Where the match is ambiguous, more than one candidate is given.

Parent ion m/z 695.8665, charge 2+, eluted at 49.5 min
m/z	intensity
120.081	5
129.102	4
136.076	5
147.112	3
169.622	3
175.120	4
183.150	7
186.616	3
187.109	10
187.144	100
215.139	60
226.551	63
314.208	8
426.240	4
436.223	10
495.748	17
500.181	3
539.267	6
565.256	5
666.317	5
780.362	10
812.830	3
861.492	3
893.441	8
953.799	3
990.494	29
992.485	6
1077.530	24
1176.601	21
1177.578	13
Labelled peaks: 147.112 [y1 +K] | 436.223 [y4 +SAM] | 565.256 [y5 +E] | 666.317 [y6 +T] | 780.362 [y7 +N] | 893.441 [y8 +L] | 990.494 [y9 +P] | 495.748 [y9^2] | 1077.530 [y10 +S] | 539.267 [y10^2] | 1176.601 [y11 +V] | 215.139 [b2 +TI] | 314.208 [b3 +V] | 129.102 [y1-18] | 187.144 [a2] | 187.109 [VS internal]
Interpretation: TIVSPLNTESAMK [0.99]
PTMs: none
Molecular formula: C59H103N15O21S
Theoretical neutral mass: 1389.7174 Da
Precursor mass error: +0.8 ppm
Intensity explained: 72%
Cleavages seen: 9 of 12
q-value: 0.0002
Measured neutral mass: 1389.718 Da

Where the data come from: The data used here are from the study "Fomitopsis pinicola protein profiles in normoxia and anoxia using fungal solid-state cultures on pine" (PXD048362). Taxon: Fomitopsis pinicola. The digesting enzyme was trypsin. MS used: Orbitrap Exploris 480.